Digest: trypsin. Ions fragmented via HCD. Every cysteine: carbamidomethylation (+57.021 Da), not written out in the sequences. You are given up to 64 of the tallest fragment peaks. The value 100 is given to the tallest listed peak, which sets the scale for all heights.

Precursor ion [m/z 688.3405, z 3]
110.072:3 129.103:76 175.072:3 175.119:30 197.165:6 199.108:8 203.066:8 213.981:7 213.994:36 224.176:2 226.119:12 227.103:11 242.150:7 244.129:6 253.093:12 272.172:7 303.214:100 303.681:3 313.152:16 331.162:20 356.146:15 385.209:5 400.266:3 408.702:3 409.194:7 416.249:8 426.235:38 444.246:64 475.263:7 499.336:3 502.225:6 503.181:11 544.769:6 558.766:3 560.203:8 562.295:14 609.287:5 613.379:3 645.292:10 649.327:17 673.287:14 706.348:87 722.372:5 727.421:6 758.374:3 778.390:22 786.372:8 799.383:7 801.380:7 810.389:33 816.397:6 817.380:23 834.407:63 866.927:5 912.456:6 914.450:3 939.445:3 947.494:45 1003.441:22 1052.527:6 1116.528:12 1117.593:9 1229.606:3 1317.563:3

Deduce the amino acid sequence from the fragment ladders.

With m/z 688.3405 and charge 3+, the precursor has a neutral mass of 2062.000 Da.

Take water plus a proton (19.018) as the start and read the y series from the C-terminus:
y1 175.119: +156.101 = R
y2 303.214: +128.095 = K
y4 475.263: +172.049 = possibly D + G (order not shown)
y5 562.295: +87.032 = S
y6 649.327: +87.032 = S
y7 706.348: +57.021 = G
y8 834.407: +128.059 = Q
y9 947.494: +113.087 = L/I
y11 1117.593: +170.099 = possibly A + V, or G + L/I (order not shown)
End of the y ladder to MH+: 945.41 = a gap, not read here

Series: b; read from: N-terminus; start: a proton (1.007):
b2 203.066: +202.059 = possibly A + M, or D + S (order not shown)
b3 331.162: +128.096 = K
b4 444.246: +113.084 = L/I
b ion 799.383: +355.137 = a gap, not read here
b ion 1003.441: +204.058 = possibly G + M(+15.99) (order not shown)
b ion 1116.528: +113.087 = L/I
b ion 1229.606: +113.078 = L/I

From b 799.383, y 1117.593 and the neutral mass: 147.04 = M(+15.99)
From b 1003.441, y 1117.593 and the neutral mass: 57.02 = G

These steps get as far as {202.059}KL{355.137}M[Oxidation]GLLQGSS{172.049}KR, leaving the gaps open. L = Leu or Ile.

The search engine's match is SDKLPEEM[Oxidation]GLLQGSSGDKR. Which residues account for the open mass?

The gap of 202.059 is SD, calculated 202.059.
The gap of 355.137 is PEE, calculated 355.138.
The gap of 172.049 is GD, calculated 172.048.
Peptide mass: 2062.000 Da (calculated).

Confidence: confident
Ion assignments: [(175.07, "a(2)"), (175.12, "y(1)"), (199.11, "int PE-CO"), (203.07, "b(2)"), (227.10, "int PE"), (242.15, "int LQ"), (244.13, "int DK"), (303.21, "y(2)"), (313.15, "b(3)-H2O"), (331.16, "b(3)"), (356.15, "int PEE"), (408.70, "y(8)-H2O++"), (409.19, "y(8)-NH3++"), (416.25, "a(4)"), (426.24, "b(4)-H2O"), (444.25, "b(4)"), (475.26, "y(4)"), (502.23, "b(9)++"), (503.18, "int PEEM[Oxidation]"), (558.77, "b(10)++"), (560.20, "int PEEM[Oxidation]G"), (562.30, "y(5)"), (649.33, "y(6)"), (673.29, "int PEEM[Oxidation]GL"), (706.35, "y(7)"), (778.39, "y(15)-CH4SO++"), (786.37, "b(15)-NH3++"), (799.38, "b(7)"), (801.38, "y(15)-H2O++"), (810.39, "y(15)++"), (816.40, "y(8)-H2O"), (817.38, "y(8)-NH3"), (834.41, "y(8)"), (866.93, "y(16)++"), (939.45, "b(9)-CH4SO"), (947.49, "y(9)"), (1003.44, "b(9)"), (1052.53, "b(10)-CH4SO"), (1116.53, "b(10)"), (1117.59, "y(11)"), (1229.61, "b(11)")]